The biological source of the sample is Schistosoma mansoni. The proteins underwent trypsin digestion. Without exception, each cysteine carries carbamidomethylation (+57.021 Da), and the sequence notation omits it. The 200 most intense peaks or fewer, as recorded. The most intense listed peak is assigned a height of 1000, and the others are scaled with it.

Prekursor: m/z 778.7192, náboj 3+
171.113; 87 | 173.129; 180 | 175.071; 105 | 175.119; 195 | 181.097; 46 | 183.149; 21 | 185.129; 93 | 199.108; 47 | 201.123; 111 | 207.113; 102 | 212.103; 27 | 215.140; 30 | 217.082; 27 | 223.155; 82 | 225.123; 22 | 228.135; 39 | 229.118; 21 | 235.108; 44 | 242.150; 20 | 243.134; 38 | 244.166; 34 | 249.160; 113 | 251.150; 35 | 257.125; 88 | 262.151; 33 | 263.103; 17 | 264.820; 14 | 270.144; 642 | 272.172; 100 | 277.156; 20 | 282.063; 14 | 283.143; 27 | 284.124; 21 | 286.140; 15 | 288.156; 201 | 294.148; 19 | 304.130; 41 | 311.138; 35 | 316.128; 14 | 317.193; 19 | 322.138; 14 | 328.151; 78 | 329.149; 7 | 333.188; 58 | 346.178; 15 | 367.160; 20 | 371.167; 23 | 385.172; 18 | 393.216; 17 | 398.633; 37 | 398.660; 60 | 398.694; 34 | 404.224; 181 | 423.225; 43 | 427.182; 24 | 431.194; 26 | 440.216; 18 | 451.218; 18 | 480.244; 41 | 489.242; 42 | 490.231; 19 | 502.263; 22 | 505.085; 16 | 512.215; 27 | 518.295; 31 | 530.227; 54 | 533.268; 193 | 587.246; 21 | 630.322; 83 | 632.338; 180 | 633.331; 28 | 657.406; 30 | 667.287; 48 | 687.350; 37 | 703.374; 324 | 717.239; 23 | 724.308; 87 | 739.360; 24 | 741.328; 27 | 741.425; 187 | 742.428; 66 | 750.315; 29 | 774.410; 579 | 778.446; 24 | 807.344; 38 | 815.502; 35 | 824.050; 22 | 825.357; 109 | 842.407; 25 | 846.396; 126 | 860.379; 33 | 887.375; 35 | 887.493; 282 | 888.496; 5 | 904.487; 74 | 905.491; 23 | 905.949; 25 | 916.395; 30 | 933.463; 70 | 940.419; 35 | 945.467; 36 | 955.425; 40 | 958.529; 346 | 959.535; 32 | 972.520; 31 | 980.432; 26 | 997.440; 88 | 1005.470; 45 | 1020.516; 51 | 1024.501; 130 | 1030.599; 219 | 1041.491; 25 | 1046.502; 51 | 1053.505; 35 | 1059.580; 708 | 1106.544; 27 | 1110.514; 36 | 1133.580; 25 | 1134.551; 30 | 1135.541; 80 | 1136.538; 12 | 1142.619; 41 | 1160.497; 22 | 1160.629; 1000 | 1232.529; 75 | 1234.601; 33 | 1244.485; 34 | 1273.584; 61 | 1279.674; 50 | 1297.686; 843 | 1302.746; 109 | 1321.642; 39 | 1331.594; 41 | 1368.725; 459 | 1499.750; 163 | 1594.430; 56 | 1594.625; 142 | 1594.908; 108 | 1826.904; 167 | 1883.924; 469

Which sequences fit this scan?
SSLYGPTEMAHTTAIAAVEAASR, 99%

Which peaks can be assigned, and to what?
| m/z | ion |
|---|---|
| 171.113 | int AV |
| 173.129 | int SL-CO |
| 175.071 | b2 |
| 175.119 | y1 |
| 181.097 | int PT-H2O |
| 185.129 | int AI |
| 199.108 | int PT |
| 201.123 | int SL |
| 229.118 | int VE |
| 242.150 | int AAV |
| 249.160 | int LY-CO |
| 262.151 | y2 |
| 270.144 | b3-H2O |
| 277.156 | int LY |
| 288.156 | b3 |
| 328.151 | int PTE |
| 333.188 | y3 |
| 385.172 | int GPTE |
| 404.224 | y4 |
| 423.225 | a4 |
| 451.218 | b4 |
| 490.231 | b5-H2O |
| 530.227 | int PTEMA |
| 533.268 | y5 |
| 632.338 | y6 |
| 667.287 | int PTEMAH |
| 703.374 | y7 |
| 774.410 | y8 |
| 887.493 | y9 |
| 888.496 | y9 isotope |
| 933.463 | y19-H2O++ |
| 958.529 | y10 |
| 959.535 | y10 isotope |
| 1059.580 | y11 |
| 1142.619 | y12-H2O |
| 1160.629 | y12 |
| 1279.674 | y13-H2O |
| 1297.686 | y13 |
| 1368.725 | y14 |
| 1499.750 | y15 |
| 1826.904 | y18 |
| 1883.924 | y19 |
Apparently also in the isolation window: HITDLDFYVNYVDHDGDAAR (3+), giving b2 251.150, y3 317.193, y5 489.242, y7 741.328, b7 842.407, y9 955.425, b8 1005.470, y11 1232.529, y12 1331.594